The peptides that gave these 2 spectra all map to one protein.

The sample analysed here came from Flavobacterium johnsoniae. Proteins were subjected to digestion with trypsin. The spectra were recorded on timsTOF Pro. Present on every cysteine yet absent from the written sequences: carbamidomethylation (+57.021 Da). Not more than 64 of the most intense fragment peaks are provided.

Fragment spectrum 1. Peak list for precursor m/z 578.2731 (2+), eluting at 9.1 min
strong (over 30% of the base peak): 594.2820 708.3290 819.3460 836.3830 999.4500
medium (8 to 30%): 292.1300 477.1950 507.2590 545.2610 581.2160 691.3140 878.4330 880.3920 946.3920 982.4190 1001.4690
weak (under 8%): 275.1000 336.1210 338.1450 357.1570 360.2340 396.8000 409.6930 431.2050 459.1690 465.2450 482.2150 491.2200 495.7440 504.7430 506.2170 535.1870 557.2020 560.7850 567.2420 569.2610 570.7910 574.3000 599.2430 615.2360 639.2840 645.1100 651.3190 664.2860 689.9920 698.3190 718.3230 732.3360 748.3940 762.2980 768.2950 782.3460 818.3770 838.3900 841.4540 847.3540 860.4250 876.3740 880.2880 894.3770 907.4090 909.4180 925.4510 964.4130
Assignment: GVYQNSSSTGR
Match confidence: 0.99
Fragment ions:
- 507.2590: y5
- 594.2820: y6
- 708.3290: y7
- 836.3830: y8
- 999.4500: y9
- 691.3140: y7-NH3
- 818.3770: y8-H2O
- 819.3460: y8-NH3
- 409.6930: y8-H2O++
- 982.4190: y9-NH3
- 491.2200: y9-H2O++
- 718.3230: b7-H2O
- 964.4130: b10-NH3
- 569.2610: parent-H2O++
- 292.1300: int YQ

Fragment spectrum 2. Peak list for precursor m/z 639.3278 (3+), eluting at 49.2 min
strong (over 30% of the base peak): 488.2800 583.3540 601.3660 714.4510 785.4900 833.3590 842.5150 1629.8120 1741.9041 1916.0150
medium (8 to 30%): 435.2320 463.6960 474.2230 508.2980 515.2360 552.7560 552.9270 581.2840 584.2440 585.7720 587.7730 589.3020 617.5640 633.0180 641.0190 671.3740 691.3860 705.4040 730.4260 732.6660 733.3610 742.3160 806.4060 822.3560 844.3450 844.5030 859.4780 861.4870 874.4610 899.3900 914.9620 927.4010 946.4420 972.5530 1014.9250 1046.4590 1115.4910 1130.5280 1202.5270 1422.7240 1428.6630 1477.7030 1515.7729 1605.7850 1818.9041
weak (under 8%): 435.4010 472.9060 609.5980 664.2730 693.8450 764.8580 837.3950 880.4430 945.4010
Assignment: SSINSHDWFGALINLNK
Match confidence: 0.99
Fragment ions:
- 488.2800: y4
- 601.3660: y5
- 714.4510: y6
- 785.4900: y7
- 842.5150: y8
- 1741.9041: y15
- 914.9620: y16++
- 927.4010: b8
- 1202.5270: b11
- 1428.6630: b13
- 972.5530: y9-NH3
- 806.4060: y14-NH3++

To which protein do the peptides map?
TonB-dependent Receptor Plug Domain (SAMN05444388_10978, A0A1M5S0F2).

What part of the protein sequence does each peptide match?
GVYQNSSSTGR (450-460), SSINSHDWFGALINLNK (482-498).

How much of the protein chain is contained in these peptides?
The peptides include 28 of the 942 residues of the protein (3%).